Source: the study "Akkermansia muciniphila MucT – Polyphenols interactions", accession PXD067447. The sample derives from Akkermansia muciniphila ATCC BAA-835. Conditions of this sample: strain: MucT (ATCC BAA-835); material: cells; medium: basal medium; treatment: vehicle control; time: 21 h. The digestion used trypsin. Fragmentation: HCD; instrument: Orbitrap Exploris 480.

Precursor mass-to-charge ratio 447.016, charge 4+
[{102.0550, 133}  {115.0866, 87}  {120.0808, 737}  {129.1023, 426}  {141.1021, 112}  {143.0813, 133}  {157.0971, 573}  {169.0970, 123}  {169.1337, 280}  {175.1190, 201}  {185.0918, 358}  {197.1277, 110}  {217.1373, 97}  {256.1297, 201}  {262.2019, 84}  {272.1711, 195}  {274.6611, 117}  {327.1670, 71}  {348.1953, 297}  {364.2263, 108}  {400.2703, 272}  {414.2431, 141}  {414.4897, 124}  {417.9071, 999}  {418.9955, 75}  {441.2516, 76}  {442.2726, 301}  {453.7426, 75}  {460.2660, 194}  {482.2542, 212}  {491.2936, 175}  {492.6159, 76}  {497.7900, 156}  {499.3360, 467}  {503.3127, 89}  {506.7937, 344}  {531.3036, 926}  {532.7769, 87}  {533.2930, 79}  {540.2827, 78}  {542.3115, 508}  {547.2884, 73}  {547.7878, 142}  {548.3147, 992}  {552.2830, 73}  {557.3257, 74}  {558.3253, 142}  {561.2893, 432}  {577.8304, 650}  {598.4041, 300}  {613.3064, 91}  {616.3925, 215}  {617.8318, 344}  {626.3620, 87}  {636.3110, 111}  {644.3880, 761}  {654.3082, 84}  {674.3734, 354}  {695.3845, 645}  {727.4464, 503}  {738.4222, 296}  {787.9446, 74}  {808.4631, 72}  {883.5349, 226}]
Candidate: LPVKIIGTGSYVPERR (prob. 99%)
Chemical formula: C81H137N23O22
Bond coverage: 9 of 15
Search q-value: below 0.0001
Source protein: Beta-ketoacyl-[acyl-carrier-protein] synthase III (fabH, B2UPJ0)
Location: 12-27
Species: Akkermansia muciniphila
Order not fixed by the main ion series: L1-V3, S10-P13, E14-R15
Labelled peaks: 175.1190 = y1+, 460.2660 = y3+, 453.7426 = y7++, 482.2542 = y8++, 532.7769 = y9++, 561.2893 = y10++, 617.8318 = y11++, 674.3734 = y12++, 738.4222 = y13++, 492.6159 = y13+++, 540.2827 = y4-NH3+, 552.2830 = y10-H2O++, 102.0550 = immonium E